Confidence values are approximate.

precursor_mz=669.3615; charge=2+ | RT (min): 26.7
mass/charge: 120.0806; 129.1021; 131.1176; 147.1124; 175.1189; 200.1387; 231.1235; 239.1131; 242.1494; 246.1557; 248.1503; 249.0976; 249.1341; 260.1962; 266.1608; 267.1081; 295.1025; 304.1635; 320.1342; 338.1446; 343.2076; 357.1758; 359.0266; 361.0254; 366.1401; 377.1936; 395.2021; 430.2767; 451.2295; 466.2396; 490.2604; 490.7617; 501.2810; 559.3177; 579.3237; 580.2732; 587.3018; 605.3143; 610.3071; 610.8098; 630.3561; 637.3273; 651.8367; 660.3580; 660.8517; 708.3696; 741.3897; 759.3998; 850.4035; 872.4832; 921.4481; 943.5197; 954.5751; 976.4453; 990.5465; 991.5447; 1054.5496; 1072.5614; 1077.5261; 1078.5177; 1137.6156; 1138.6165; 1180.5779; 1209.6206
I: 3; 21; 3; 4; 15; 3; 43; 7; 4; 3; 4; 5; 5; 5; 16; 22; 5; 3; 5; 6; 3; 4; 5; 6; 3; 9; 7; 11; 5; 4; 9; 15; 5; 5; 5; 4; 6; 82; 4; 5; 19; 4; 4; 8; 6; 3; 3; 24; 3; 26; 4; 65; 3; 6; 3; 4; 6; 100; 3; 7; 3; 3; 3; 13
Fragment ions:
* 175.1189 = y1
* 246.1557 = y2
* 430.2767 = y4
* 559.3177 = y5
* 630.3561 = y6
* 759.3998 = y7
* 872.4832 = y8
* 943.5197 = y9
* 1072.5614 = y10
* 1209.6206 = y11
* 605.3143 = y11 2+
* 266.1608 = b2
* 395.2021 = b3
* 466.2396 = b4
* 579.3237 = b5
* 708.3696 = b6
* 741.3897 = y7-H2O
* 1054.5496 = y10-H2O
* 248.1503 = b2-H2O
* 249.1341 = b2-NH3
* 377.1936 = b3-H2O
* 660.3580 = p-H2O 2+
* 660.8517 = p-NH3 2+
* 239.1131 = int(HE-CO)
* 249.0976 = int(HE-H2O)
* 267.1081 = int(HE)
* 320.1342 = int(HEA-H2O)
* 338.1446 = int(HEA)
* 451.2295 = int(HEAL)
Putative peptide: KHEALEAELAAR, near certain
Modified residues: none
Molecular formula: C57H96N18O19
Calculated mass: 1336.7099 Da
Precursor error: -1.1 ppm
Bonds covered: 10 of 11

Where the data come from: The peptides result from digestion with trypsin. Spectra from Orbitrap Fusion.